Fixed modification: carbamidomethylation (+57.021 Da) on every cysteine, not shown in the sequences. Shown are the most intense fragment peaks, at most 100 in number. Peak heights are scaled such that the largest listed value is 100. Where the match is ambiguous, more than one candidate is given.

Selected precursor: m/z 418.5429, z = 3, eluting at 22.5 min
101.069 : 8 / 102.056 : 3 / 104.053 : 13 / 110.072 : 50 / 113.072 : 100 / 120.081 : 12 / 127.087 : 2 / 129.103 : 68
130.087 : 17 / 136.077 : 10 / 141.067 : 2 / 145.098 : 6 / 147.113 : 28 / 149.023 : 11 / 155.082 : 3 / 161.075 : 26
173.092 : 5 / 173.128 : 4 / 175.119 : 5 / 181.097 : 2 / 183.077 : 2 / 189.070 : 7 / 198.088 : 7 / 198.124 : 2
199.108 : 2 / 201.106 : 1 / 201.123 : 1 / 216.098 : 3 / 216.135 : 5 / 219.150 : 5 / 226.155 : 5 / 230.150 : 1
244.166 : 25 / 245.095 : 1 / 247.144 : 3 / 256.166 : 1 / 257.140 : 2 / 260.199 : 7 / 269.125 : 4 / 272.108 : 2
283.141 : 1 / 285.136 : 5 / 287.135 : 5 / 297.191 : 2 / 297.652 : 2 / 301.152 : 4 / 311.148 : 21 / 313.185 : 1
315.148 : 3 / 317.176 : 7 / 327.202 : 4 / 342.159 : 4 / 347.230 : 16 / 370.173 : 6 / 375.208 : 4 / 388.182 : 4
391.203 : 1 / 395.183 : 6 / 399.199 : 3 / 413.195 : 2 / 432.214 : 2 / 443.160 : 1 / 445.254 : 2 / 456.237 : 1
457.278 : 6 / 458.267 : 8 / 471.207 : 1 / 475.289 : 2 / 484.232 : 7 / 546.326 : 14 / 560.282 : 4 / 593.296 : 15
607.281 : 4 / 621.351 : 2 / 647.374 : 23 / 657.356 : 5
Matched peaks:
129.103  y(1)-H2O
110.072  imm(H)
147.113  y(1)
311.148  b(5)^2
130.087  y(1)-NH3
104.053  imm(M)
120.081  imm(F)
484.232  b(4)
395.183  b(3)-H2O
285.136  b(2)
327.202  y(3)-CH4SO
102.056  imm(E)
432.214  b(7)^2
257.140  a(2)
413.195  b(3)
230.150  y(2)-CH4SO
456.237  a(4)
391.203  y(3)
What it could be:
- HFQAHLEPM[Oxidation]K	probable
- HFQAHLEM[Oxidation]PK	unlikely
Precursor mass error: +3.7 ppm
Intensity explained: 37%
Cleavages seen: 6 of 9
From protein: Tryptophanase (tnaA, A0AAE6M6Z0)
Stretches of unproven order: H1-F2, L6-E7, P8-M9
Likely co-fragmented peptide: GMTAQSLK/2 at m/z 418.22, with b(2) 189.070, y(2) 260.199, y(3) 347.230, y(4) 475.289, y(5) 546.326, y(6) 647.374

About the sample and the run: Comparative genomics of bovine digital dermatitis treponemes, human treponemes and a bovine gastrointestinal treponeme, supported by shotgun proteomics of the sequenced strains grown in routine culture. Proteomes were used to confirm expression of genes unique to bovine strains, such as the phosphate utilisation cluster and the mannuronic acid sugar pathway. Sample details: material: cell pellet. Digestion of the proteins employed trypsin. Instrument = Q Exactive.